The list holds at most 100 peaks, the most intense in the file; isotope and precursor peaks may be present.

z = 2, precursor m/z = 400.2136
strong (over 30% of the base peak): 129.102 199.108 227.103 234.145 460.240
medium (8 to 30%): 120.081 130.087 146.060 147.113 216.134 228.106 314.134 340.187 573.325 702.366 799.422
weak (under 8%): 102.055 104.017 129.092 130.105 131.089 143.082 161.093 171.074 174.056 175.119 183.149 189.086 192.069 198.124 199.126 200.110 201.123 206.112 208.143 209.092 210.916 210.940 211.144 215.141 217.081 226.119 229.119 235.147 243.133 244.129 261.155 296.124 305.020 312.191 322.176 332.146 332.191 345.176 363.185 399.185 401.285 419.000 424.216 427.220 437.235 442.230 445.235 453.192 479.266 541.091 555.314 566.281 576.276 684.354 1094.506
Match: PELPESK
Assignment confidence: very high
Calculated mass: 798.4123 Da
Precursor mass error: +0.4 ppm
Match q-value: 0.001
Protein's organism: Bacillus subtilis
Measured neutral mass: 798.413 Da
Peptide ends: one end was not made by the enzyme
Residues whose order the peaks leave open: none
Labelled peaks: imm E 102.055, y1-H2O 129.102, y1-NH3 130.087, y1-H2O+i 130.105, y1-NH3+i 131.089, y1 147.113, internal-LP-CO 183.149, internal-ES-CO 189.086, a2 199.108, a2+i 200.110, b2-H2O 209.092, internal-LP 211.144, internal-EL-CO 215.141, y2-H2O 216.134, internal-ES 217.081, b2 227.103, b2+i 228.106, y2 234.145, y2+i 235.147, internal-EL 243.133, internal-PES-H2O 296.124, a3 312.191, internal-PES 314.134, b3-H2O 322.176, b3 340.187, y3-H2O 345.176, y3 363.185, internal-LPES 427.220, b4 437.235, y4-H2O 442.230, y4 460.240, y5-H2O 555.314, b5 566.281, y5 573.325, y6-H2O 684.354, y6 702.366, parent 799.422

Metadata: The sample was prepared from Bacillus subtilis subsp. subtilis str. 168. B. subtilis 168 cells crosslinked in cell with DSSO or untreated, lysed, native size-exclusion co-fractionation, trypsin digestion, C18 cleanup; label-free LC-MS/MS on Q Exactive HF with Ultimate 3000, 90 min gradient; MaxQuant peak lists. Recorded for this sample: strain: 168. The proteins underwent trypsin digestion.